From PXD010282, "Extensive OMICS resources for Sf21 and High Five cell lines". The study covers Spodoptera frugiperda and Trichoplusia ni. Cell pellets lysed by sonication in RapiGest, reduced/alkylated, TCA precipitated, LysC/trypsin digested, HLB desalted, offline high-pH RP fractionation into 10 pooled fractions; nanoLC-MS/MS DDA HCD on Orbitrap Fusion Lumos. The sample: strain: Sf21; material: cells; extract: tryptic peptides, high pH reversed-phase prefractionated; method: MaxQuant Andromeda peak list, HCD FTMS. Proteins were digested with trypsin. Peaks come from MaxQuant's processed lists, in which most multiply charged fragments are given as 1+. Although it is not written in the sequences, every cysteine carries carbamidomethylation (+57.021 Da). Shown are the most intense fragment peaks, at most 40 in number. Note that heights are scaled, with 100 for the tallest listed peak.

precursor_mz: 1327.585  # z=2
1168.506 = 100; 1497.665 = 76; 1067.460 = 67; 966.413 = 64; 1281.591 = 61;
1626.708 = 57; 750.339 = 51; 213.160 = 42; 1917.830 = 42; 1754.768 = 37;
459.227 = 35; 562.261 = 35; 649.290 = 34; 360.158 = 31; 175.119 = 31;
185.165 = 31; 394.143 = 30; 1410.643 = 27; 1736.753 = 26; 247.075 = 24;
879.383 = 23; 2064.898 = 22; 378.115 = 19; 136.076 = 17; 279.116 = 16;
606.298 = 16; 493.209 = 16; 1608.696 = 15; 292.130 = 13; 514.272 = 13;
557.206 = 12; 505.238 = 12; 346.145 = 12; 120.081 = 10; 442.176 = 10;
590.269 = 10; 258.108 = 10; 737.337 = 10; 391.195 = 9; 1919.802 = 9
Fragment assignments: 1168.506 y12 | 1497.665 y15 | 1067.460 y11 | 966.413 y10 | 1281.591 y13 | 1626.708 y16 | 750.339 y8 | 213.160 b2 | 1917.830 y18 | 1754.768 y17 | 459.227 b4 | 562.261 y6 | 649.290 y7 | 360.158 LMD internal | 175.119 y1 | 185.165 a2 | 394.143 DMF internal | 1410.643 y14 | 1736.753 y17-H2O | 247.075 MD internal | 879.383 y9 | 2064.898 y19 | 378.115 MDM internal | 136.076 imm. Y | 279.116 MF internal | 1608.696 y16-H2O | 292.130 YQ internal | 557.206 DMFY internal | 505.238 y5 | 120.081 imm. F | 442.176 MFY internal | 590.269 b5 | 258.108 QE internal | 737.337 b6 | 391.195 y3
Peptide call: VLMDMFYQESELTTSETSGGGSER
Certainty: 99%
Chemical formula: C110H172N28O44S2
Intensity explained: 94%
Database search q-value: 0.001
Residues the ladder does not order: V1-L2, M3-D4, S22-E23